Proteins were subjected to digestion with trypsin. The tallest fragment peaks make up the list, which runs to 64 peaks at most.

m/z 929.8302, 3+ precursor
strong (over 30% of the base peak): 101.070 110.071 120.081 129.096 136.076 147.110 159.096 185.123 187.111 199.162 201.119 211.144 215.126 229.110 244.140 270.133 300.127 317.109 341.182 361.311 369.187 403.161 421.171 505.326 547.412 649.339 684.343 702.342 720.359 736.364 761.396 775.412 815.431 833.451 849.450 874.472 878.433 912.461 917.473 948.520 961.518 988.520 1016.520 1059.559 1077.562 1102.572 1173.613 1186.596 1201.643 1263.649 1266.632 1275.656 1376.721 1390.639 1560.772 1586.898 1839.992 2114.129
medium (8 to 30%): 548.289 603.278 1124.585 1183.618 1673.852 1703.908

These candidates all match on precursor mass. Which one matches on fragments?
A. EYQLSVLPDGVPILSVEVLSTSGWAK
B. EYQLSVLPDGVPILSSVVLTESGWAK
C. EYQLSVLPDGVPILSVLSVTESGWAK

EYQLSVLPDGVPILSVEVLSTSGWAK (A). Compare the matched b and y ions: 14 for A, 8 for B and 9 for C.

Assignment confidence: very strong, 99%
Marked peaks: 1077.562 y10 | 1263.649 y12 | 136.076 imm Y | 736.364 y7 | 702.342 b6-H2O | 849.450 y8 | 147.110 y1 | 1586.898 y15 | 948.520 y9 | 833.451 b7 | 1376.721 y13 | 403.161 b3-H2O | 1839.992 b17 | 421.171 b3 | 649.339 y6 | 1059.559 y10-H2O | 815.431 b7-H2O | 101.070 imm Q | 720.359 b6 | 548.289 y5 | 1183.618 b11-H2O | 603.278 b5-H2O